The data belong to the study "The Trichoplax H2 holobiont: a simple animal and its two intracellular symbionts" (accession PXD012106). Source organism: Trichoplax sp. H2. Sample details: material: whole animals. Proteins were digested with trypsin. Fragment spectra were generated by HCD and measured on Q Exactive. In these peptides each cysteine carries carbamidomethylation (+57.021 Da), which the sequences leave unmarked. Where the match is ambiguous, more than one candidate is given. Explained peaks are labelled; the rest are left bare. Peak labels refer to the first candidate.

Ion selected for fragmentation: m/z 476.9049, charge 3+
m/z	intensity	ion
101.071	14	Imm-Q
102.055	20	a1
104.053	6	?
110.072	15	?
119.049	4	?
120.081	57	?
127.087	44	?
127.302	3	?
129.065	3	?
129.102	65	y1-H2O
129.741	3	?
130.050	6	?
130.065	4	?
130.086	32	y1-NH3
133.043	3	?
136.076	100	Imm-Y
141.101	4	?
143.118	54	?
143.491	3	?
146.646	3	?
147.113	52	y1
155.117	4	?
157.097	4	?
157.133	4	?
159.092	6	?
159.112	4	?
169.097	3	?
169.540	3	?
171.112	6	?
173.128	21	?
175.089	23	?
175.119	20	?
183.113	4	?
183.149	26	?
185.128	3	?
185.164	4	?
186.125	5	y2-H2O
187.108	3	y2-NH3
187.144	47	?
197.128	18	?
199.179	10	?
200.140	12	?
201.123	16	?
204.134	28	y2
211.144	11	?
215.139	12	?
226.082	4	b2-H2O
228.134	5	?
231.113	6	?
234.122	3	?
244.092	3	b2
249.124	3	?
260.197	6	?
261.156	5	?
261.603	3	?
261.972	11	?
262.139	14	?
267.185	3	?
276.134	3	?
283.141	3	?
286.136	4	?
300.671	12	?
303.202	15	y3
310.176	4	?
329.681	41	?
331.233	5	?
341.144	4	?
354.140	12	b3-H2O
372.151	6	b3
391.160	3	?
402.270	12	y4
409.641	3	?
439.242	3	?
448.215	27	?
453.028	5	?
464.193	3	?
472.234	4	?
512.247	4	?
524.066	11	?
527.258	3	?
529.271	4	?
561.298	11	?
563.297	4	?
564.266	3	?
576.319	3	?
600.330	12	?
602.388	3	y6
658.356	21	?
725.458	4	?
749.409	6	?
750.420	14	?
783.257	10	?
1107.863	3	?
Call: ENQYYESLVVGK
Confidence: 0.99
Next best: n/a
PTMs: none; Matched intensity: 33%; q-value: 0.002; Protein match: Clathrin heavy chain (TRIADDRAFT_51044, B3SAN9); Protein positions: 898-909